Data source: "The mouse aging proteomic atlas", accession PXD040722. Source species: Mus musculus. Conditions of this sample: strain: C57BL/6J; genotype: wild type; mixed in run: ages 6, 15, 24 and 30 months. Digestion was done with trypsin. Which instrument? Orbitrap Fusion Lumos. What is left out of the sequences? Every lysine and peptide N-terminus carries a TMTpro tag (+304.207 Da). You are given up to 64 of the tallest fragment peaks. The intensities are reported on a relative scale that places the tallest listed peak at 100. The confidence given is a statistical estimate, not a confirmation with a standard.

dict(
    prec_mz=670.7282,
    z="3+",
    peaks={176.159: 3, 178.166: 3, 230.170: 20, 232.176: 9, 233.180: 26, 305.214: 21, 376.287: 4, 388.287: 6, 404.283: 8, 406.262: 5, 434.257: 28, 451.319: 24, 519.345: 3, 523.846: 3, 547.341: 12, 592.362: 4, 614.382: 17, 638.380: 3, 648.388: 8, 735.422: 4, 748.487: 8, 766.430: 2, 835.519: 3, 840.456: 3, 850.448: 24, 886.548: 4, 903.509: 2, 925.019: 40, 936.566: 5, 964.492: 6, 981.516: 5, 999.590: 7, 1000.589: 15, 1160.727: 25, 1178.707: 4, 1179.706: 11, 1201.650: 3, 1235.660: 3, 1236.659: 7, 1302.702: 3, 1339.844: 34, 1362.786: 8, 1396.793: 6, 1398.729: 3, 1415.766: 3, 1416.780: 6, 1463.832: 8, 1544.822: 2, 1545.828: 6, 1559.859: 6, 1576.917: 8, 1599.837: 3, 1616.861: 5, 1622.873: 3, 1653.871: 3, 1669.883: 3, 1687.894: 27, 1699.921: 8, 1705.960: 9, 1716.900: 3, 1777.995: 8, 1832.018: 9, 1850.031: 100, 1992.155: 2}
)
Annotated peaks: 451.319 -> y1, 614.382 -> y2, 523.846 -> y3²⁺, 1160.727 -> y4, 638.380 -> y5²⁺, 1362.786 -> y6, 1463.832 -> y7, 1576.917 -> y8, 434.257 -> b1, 547.341 -> b2, 648.388 -> b3, 735.422 -> b4, 850.448 -> b5, 964.492 -> b6, 1396.793 -> b7, 1559.859 -> b8, 406.262 -> a1, 519.345 -> a2, 305.214 -> cleaved tag
Proposed peptides:
* ELTSDNKYK	0.99
Chemical formula: C71[13C]21H151N15[15N]6O27; Calculated monoisotopic mass: 2009.1615 Da; Error: +0.6 ppm; Share of listed intensity explained: 33%; Bonds covered: 8 of 8; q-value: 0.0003; Source protein: Titin (Ttn, A2ASS6); Protein positions: 8513-8521; Order not fixed by the main ion series: none